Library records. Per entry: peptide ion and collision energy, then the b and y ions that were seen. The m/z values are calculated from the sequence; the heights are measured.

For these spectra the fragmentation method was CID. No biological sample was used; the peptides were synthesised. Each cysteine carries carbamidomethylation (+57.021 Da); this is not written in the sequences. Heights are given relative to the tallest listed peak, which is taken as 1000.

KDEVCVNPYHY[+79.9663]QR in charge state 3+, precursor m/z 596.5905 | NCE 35
1. 175.119 [30] (y(1))
2. 187.090 [10] (b(3)(2+))
3. 244.129 [70] (b(2))
4. 273.607 [30] (y(3)(2+))
5. 303.178 [50] (y(2))
6. 316.639 [30] (b(5)(2+))
7. 342.137 [150] (y(4)(2+))
8. 366.173 [20] (b(6)(2+))
9. 373.172 [60] (b(3))
10. 423.195 [60] (b(7)(2+))
11. 423.668 [100] (y(5)(2+))
12. 471.721 [100] (b(8)(2+))
13. 472.240 [640] (b(4))
14. 529.216 [190] (y(7)(2+))
15. 546.207 [210] (y(3))
16. 553.253 [90] (b(9)(2+))
17. 578.750 [510] (y(8)(2+))
18. 621.782 [70] (b(10)(2+))
19. 632.271 [80] (b(5))
20. 658.766 [260] (y(9)(2+))
21. 683.266 [490] (y(4))
22. 708.300 [280] (y(10)(2+))
23. 731.339 [100] (b(6))
24. 743.297 [60] (b(11)(2+))
25. 772.821 [310] (y(11)(2+))
26. 807.326 [80] (b(12)(2+))
27. 830.335 [1000] (y(12)(2+))
28. 845.382 [260] (b(7))
29. 846.329 [160] (y(5))
30. 942.435 [30] (b(8))
31. 943.382 [260] (y(6))
32. 1057.425 [80] (y(7))
33. 1105.498 [60] (b(9))
34. 1156.494 [30] (y(8))

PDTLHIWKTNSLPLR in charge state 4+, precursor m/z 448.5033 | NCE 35
1. 175.119 [50] (y(1))
2. 193.132 [70] (y(3)(2+))
3. 213.087 [30] (b(2))
4. 282.642 [160] (b(5)(2+))
5. 288.203 [30] (y(2))
6. 314.135 [30] (b(3))
7. 339.184 [60] (b(6)(2+))
8. 385.256 [1000] (y(3))
9. 402.880 [30] (b(10)(3+))
10. 409.912 [220] (y(10)(3+))
11. 427.219 [40] (b(4))
12. 432.224 [20] (b(7)(2+))
13. 455.598 [60] (y(11)(3+))
14. 464.782 [60] (y(8)(2+))
15. 469.586 [110] (b(12)(3+))
16. 493.293 [30] (y(12)(3+))
17. 496.272 [40] (b(8)(2+))
18. 498.340 [50] (y(4))
19. 501.937 [20] (b(13)(3+))
20. 526.975 [170] (y(13)(3+))
21. 539.631 [20] (b(14)(3+))
22. 546.795 [50] (b(9)(2+))
23. 557.822 [320] (y(9)(2+))
24. 564.278 [220] (b(5))
25. 565.318 [600] (y(14)(3+))
26. 585.372 [40] (y(5))
27. 603.817 [60] (b(10)(2+))
28. 614.364 [130] (y(10)(2+))
29. 647.333 [60] (b(11)(2+))
30. 677.362 [40] (b(6))
31. 682.893 [30] (y(11)(2+))
32. 699.415 [10] (y(6))
33. 703.875 [30] (b(12)(2+))
34. 800.462 [40] (y(7))
35. 863.441 [20] (b(7))

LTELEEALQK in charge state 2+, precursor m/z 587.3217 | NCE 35
1. 215.139 [1000] (b(2))
2. 275.171 [234] (y(2))
3. 294.671 [11] (y(5)(2+))
4. 344.182 [32] (b(3))
5. 359.193 [138] (y(6)(2+))
6. 388.255 [542] (y(3))
7. 415.735 [11] (y(7)(2+))
8. 457.266 [362] (b(4))
9. 459.293 [181] (y(4))
10. 480.256 [11] (y(8)(2+))
11. 530.780 [85] (y(9)(2+))
12. 715.351 [32] (b(6))
13. 717.378 [11] (y(6))
14. 786.388 [319] (b(7))
15. 899.472 [298] (b(8))
16. 1027.531 [553] (b(9))
17. 1060.552 [394] (y(9))